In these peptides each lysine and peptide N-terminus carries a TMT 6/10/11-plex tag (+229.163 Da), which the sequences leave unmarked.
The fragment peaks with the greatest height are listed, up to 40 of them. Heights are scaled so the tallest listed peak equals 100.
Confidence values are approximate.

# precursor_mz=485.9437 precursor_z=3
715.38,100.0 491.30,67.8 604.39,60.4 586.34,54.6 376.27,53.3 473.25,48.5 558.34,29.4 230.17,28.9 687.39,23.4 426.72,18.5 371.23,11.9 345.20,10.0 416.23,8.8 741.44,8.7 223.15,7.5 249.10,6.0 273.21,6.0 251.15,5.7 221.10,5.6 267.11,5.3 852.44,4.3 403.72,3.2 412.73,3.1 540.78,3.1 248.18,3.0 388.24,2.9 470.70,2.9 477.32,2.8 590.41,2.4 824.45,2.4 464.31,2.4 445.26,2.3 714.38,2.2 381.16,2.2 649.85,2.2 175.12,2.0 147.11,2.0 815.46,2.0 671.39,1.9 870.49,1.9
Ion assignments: 223.15 HL-CO internal, 230.17 whole tag, 249.10 EH-H2O internal, 251.15 HL internal, 267.11 EH internal, 345.20 b1, 371.23 y4++, 376.27 y1, 388.24 a2, 416.23 b2, 426.72 b6++, 445.26 a3, 473.25 b3, 491.30 y2, 540.78 b8++, 558.34 a4, 586.34 b4, 604.39 y3, 687.39 a5, 715.38 b5, 741.44 y4, 824.45 a6, 852.44 b6, 870.49 y5
Ranking: {"DAGLEHLDK": 0.99}
Modifications: only the fixed ones
Molecular formula: C58[13C]8H108N14[15N]2O20
Precursor error: -2.9 ppm
Intensity explained: 92%
Cleavages seen: 8 of 8
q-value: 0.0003
Protein match: Histone PARylation factor 1-like (CG1218, Q9VNI3)
Protein positions: 165-173
Species: Drosophila melanogaster
Neutral mass: 1454.809 Da

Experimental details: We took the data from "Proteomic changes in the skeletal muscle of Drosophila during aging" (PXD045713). The biological material was derived from Drosophila melanogaster. Sample conditions: run type: fraction series; strain: w1118; material: thorax (skeletal muscle), male; mixed conditions: age 1 week and 8 weeks; fraction: 4. Proteolysis: trypsin. Instrument: Orbitrap Fusion; fragmentation: HCD.